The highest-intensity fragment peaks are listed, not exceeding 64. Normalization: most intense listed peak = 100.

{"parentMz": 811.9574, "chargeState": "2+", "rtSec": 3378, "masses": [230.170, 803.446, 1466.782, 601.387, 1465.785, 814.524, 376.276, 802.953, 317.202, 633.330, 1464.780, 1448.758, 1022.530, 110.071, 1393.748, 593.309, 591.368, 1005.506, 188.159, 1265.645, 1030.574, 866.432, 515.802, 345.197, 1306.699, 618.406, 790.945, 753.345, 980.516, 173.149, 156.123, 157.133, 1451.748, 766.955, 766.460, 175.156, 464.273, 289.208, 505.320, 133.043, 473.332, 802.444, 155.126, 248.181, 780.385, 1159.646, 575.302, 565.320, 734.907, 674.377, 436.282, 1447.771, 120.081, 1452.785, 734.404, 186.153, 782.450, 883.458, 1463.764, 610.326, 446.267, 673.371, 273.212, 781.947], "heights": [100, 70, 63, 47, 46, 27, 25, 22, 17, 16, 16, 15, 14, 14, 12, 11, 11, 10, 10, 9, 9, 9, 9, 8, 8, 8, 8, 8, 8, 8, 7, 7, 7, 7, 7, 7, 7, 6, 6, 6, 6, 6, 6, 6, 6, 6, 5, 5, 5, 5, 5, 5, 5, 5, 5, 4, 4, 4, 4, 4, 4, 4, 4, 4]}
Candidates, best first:
* (+229.16)-SFEC(+57.02)LRPGAK(+229.16): 99%
Chemical formula: C66[13C]8H121N17[15N]2O19S; Monoisotopic mass: 1621.9016 Da; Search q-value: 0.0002; Precursor neutral mass: 1621.900 Da; Stretches of unproven order: P7-A9
Fragment assignments: 120.08 = imm. F | 133.04 = imm. C(cam) | 230.17 = cleaved tag | 289.21 = a1 | 317.20 = b1 | 376.28 = y1 | 464.27 = b2 | 515.80 = y7 2+ | 565.32 = a3 | 575.30 = b3-H2O | 593.31 = b3 | 601.39 = y4 | 753.35 = b4 | 802.95 = prec-H2O 2+ | 803.45 = prec-NH3 2+ | 866.43 = b5 | 1005.51 = b6-NH3 | 1022.53 = b6 | 1159.65 = y8

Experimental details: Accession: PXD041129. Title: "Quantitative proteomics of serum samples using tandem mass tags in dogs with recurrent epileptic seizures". Organism: Canis lupus. Serum proteins reduced, alkylated, acetone precipitated, trypsin digested, TMT six-plex labeled, combined with internal standard pool; nanoLC C18 120 min gradient, Q Exactive Plus DDA Top8. Sample details: material: serum. Proteins were cut into peptides with trypsin.